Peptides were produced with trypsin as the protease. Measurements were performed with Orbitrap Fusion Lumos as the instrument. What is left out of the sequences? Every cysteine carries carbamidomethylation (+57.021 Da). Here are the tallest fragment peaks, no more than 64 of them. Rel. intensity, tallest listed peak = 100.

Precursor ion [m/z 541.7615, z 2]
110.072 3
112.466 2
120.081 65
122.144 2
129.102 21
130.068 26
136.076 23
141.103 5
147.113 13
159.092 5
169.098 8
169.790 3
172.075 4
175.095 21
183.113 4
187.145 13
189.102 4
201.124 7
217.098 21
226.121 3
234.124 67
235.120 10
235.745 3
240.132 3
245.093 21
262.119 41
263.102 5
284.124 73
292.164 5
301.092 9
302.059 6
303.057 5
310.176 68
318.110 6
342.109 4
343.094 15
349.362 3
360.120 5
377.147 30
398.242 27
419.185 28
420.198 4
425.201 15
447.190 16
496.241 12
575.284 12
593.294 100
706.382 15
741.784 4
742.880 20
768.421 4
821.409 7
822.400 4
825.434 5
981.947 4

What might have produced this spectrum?
NFDIPADYK, probability 99%

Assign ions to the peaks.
{"y5": 593.294, "internal PAD": 284.124, "y2": 310.176, "a2": 234.124, "Imm-F": 120.081, "b2": 262.119, "b3": 377.147, "Imm-Y": 136.076, "y1-H2O": 129.102, "b2-NH3": 245.093, "internal PADY": 447.190, "y3": 425.201, "y6": 706.382, "y1": 147.113, "y4": 496.241, "y5-H2O": 575.284, "internal PA": 169.098, "y7": 821.409, "b3-NH3": 360.120, "y2-H2O": 292.164, "internal PA-CO": 141.103, "internal FD": 263.102}